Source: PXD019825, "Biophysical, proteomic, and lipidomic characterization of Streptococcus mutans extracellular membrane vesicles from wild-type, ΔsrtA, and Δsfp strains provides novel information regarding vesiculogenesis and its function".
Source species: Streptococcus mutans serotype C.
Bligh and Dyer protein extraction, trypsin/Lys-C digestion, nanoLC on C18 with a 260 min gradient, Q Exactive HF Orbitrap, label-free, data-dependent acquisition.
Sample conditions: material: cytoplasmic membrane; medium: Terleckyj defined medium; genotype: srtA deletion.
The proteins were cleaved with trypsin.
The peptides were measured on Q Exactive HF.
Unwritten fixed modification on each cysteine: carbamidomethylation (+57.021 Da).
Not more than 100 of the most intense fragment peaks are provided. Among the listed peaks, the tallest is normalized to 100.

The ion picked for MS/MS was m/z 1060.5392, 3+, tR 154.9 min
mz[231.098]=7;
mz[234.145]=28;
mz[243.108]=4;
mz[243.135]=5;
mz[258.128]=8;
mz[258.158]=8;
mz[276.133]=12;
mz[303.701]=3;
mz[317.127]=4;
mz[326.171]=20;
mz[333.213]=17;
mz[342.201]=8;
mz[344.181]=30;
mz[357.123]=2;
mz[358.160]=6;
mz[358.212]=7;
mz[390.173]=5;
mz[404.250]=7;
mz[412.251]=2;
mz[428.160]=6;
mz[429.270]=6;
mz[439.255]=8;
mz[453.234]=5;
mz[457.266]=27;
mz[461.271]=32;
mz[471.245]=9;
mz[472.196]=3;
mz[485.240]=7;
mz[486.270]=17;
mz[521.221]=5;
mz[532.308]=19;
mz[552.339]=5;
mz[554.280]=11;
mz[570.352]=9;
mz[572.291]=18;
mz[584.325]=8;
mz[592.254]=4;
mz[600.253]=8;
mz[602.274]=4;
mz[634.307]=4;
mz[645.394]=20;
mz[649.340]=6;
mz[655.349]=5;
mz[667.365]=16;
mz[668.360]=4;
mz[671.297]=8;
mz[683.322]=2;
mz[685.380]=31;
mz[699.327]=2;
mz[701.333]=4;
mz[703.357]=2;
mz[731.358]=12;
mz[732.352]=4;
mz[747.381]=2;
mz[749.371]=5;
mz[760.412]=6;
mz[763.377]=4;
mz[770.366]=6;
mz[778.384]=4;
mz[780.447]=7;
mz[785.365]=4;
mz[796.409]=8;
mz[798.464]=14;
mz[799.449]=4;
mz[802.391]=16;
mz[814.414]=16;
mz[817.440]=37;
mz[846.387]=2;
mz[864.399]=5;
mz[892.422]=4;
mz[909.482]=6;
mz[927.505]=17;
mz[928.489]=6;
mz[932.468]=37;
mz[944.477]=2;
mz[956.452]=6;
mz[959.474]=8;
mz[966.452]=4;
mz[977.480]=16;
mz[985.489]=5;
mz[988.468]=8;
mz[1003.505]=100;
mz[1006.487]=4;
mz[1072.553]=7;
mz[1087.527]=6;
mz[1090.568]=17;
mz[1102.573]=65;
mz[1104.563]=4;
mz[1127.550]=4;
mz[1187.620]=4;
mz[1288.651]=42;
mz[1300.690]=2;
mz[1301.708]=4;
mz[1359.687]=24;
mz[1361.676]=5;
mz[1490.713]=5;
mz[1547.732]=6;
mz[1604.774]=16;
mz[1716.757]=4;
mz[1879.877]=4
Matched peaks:
234.145	y2 +SK
333.213	y3 +V
404.250	y4 +A
461.271	y5 +G
532.308	y6 +A
645.394	y7 +L
760.412	y8 +D
817.440	y9 +G
932.468	y10 +D
1003.505	y11 +A
1102.573	y12 +V
1288.651	y13 +W
1359.687	y14 +A
1604.774	y17 +GGM
344.181	b3 +ITE
457.266	b4 +L
570.352	b5 +L
685.380	b6 +D
798.464	b7 +I
927.505	b8 +E
1090.568	b9 +Y
1187.620	b10 +P
985.489	y11-H2O
326.171	b3-H2O
439.255	b4-H2O
552.339	b5-H2O
667.365	b6-H2O
780.447	b7-H2O
1072.553	b9-H2O
429.270	a4
231.098	internal-TE
243.108	internal-QGG
243.135	internal-EL
276.133	internal-FQ
317.127	internal-GGMA
342.201	internal-LLD
358.160	internal-DIE
358.212	internal-PIF
471.245	internal-ELLD
486.270	internal-PIFQ
521.221	internal-DIEY
First choice: ITELLDIEYPIFQGGMAWVADGDLAGAVSK
Confidence: 0.99
Runners-up: none
PTMs: none
Theoretical neutral mass: 3178.5897 Da
Bonds covered: 22 of 29
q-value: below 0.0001
Source protein: Probable nitronate monooxygenase (fabK, A0AAX1K2D7)
Protein positions: 5-34
Protein's organism: Streptococcus mutans
Observed mass: 3178.596 Da
Order not fixed by the main ion series: I1-E3, I11-Q13, G14-M16, S29-K30